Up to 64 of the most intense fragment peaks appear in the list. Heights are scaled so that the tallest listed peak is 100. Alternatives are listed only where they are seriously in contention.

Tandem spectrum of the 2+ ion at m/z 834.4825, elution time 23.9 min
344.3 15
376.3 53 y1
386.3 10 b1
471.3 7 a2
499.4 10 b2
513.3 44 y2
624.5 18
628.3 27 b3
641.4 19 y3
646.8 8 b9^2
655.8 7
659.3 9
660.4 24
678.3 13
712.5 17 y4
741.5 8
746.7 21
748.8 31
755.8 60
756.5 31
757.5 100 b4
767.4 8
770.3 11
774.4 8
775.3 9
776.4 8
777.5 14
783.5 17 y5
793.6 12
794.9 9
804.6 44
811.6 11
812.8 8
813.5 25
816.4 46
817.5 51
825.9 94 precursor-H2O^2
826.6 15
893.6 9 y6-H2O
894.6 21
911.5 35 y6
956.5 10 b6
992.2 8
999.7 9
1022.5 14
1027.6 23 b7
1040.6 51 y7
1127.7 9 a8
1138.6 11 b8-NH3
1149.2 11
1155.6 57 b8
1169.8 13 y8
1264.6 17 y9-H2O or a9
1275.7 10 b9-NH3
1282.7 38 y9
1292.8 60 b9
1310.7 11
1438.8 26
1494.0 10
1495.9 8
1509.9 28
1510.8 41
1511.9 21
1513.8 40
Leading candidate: (tmt)-RLEEQAAQHK(tmt) (prob. 99%)
Molecular formula: C66[13C]8H124N20[15N]2O21
Precursor error: -1.0 ppm
Share of listed intensity explained: 50%
Organism: Homo sapiens

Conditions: Taxonomy: Homo sapiens. Conditions of this sample: fraction: 18. The protein sample was treated with trypsin for digestion. Fragmentation was carried out by CID, with Orbitrap Fusion Lumos as the instrument. The fragment scans are low resolution (about ±0.5 m/z).